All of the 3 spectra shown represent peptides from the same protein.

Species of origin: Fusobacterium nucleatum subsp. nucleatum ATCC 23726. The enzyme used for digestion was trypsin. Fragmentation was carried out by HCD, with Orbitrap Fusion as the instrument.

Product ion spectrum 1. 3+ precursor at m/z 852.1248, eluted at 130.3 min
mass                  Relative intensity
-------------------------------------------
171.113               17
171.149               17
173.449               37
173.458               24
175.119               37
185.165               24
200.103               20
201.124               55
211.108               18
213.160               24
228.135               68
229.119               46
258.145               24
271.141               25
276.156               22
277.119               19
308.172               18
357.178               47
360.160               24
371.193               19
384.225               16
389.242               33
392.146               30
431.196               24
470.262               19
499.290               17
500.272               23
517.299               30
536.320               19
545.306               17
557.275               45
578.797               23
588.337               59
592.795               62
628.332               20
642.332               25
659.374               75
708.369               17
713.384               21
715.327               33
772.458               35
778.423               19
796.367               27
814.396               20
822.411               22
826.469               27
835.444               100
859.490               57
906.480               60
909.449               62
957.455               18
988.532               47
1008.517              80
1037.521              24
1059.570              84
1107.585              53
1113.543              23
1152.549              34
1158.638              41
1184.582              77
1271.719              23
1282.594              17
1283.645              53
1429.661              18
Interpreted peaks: 171.113 is internal-AV; 185.165 is internal-VL-CO; 200.103 is internal-AQ; 201.124 is internal-SI; 211.108 is b2-NH3; 213.160 is internal-VL; 228.135 is b2; 229.119 is internal-DL; 258.145 is y2-H2O; 271.141 is internal-AAQ; 276.156 is y2; 357.178 is b3; 371.193 is internal-QEI; 384.225 is internal-IAAQ; 389.242 is y3; 470.262 is b4; 499.290 is y4-H2O; 500.272 is y4-NH3; 517.299 is y4; 557.275 is b10++; 588.337 is y5; 592.795 is b11++; 642.332 is b12++; 659.374 is y6; 713.384 is b6; 772.458 is y7; 826.469 is b7; 859.490 is y8; 988.532 is y9; 1059.570 is y10; 1113.543 is b10; 1158.638 is y11; 1184.582 is b11; 1271.719 is y12; 1283.645 is b12
Likeliest peptide: VQEIKDLN[+0.9840]GDAVLVAESIAAQIEK - 0.95

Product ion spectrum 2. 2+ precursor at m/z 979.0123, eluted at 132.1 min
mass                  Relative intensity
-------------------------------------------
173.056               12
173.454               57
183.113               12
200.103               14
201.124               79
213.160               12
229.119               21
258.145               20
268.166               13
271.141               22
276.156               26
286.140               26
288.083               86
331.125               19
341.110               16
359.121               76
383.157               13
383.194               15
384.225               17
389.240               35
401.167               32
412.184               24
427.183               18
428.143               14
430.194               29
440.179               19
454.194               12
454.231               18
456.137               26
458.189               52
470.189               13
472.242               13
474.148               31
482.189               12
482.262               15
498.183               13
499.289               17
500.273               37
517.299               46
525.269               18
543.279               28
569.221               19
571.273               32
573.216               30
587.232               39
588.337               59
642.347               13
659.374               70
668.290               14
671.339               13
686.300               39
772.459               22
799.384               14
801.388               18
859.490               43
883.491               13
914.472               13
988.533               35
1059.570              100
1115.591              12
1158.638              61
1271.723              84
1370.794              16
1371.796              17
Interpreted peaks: 173.056 is internal-N[+0.9840]G; 200.103 is internal-AQ; 201.124 is a2; 213.160 is internal-VL; 229.119 is b2; 258.145 is y2-H2O; 271.141 is internal-AAQ; 276.156 is y2; 286.140 is internal-LN[+0.9840]G; 288.083 is internal-N[+0.9840]GD; 359.121 is internal-N[+0.9840]GDA; 383.157 is b4-H2O; 384.225 is internal-IAAQ; 389.240 is y3; 401.167 is b4; 498.183 is b5-H2O; 499.289 is y4-H2O; 500.273 is y4-NH3; 517.299 is y4; 569.221 is b6-H2O; 587.232 is b6; 588.337 is y5; 642.347 is y6-NH3; 659.374 is y6; 668.290 is b7-H2O; 686.300 is b7; 772.459 is y7; 799.384 is b8; 859.490 is y8; 988.533 is y9; 1059.570 is y10; 1158.638 is y11; 1271.723 is y12; 1370.794 is y13; 1371.796 is y13 isotope
Likeliest peptide: DLN[+0.9840]GDAVLVAESIAAQIEK - 0.98

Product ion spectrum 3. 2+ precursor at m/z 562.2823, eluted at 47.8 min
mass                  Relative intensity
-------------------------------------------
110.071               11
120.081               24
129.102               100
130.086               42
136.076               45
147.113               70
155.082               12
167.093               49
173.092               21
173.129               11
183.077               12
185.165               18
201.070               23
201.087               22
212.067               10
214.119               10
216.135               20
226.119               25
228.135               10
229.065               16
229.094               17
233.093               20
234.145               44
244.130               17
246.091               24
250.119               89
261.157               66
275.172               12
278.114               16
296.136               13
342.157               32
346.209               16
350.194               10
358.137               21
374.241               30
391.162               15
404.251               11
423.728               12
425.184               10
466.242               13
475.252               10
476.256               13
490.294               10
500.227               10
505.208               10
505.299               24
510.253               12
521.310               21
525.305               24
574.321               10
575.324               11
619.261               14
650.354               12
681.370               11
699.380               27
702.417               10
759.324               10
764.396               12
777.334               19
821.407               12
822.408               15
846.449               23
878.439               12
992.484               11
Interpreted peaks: 110.071 is immonium H; 120.081 is immonium F; 129.102 is y1-H2O; 130.086 is y1-NH3; 136.076 is immonium Y; 147.113 is y1; 216.135 is y2-H2O; 234.145 is y2; 250.119 is a2; 278.114 is b2; 350.194 is y6++; 404.251 is y4; 423.728 is y7++; 425.184 is b3; 466.242 is internal-H[+57.0215]TGI; 500.227 is internal-FH[+57.0215]TG; 505.299 is y5; 619.261 is b4; 681.370 is y6-H2O; 699.380 is y6; 759.324 is b6-H2O; 777.334 is b6; 846.449 is y7; 992.484 is y8-NH3
Likeliest peptide: NYFH[+57.0215]TGISK - 0.90

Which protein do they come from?
Small ribosomal subunit protein uS3 (rpsC, Q8RIG1).

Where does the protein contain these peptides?
NYFHTGISK (46-54), VQEIKDLNGDAVLVAESIAAQIEK (104-127), DLNGDAVLVAESIAAQIEK (109-127).

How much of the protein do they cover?
They cover 33 of 219 residues (15%).